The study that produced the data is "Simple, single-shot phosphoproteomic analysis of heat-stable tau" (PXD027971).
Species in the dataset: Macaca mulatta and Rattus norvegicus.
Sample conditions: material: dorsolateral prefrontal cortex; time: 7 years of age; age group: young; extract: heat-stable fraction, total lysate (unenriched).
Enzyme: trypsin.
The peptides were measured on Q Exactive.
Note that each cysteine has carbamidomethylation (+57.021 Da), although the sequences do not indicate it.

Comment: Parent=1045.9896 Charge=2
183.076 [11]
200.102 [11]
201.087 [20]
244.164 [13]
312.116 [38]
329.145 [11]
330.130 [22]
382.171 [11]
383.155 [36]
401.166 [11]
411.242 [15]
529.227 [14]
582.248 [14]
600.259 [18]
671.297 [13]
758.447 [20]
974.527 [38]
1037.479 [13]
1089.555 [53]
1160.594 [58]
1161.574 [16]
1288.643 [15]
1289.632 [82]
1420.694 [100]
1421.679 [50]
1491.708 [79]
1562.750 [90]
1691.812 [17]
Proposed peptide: EAEAQAAMEAN[Deamidated]SEGSLTRPK
Confidence in the match: very high, 99%
Mods: deamidation on N11
Elemental formula: C84H139N25O35S
Calculated mass: 2089.9586 Da
Error: +2.9 ppm
Explained intensity: 75%
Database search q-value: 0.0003
Neutral mass: 2089.965 Da
Peaks accounted for:
183.076 [11] = b2-H2O
200.102 [11] = int. AQ
201.087 [20] = b2
244.164 [13] = y2
312.116 [38] = b3-H2O
329.145 [11] = int. EAQ
330.130 [22] = b3
382.171 [11] = unknown
383.155 [36] = b4-H2O
401.166 [11] = b4
411.242 [15] = unknown
529.227 [14] = b5
582.248 [14] = b6-H2O
600.259 [18] = b6
671.297 [13] = b7
758.447 [20] = y7
974.527 [38] = y9
1037.479 [13] = p-NH3++
1089.555 [53] = y10
1160.594 [58] = y11
1161.574 [16] = unknown
1288.643 [15] = unknown
1289.632 [82] = y12
1420.694 [100] = unknown
1421.679 [50] = unknown
1491.708 [79] = y14
1562.750 [90] = y15
1691.812 [17] = unknown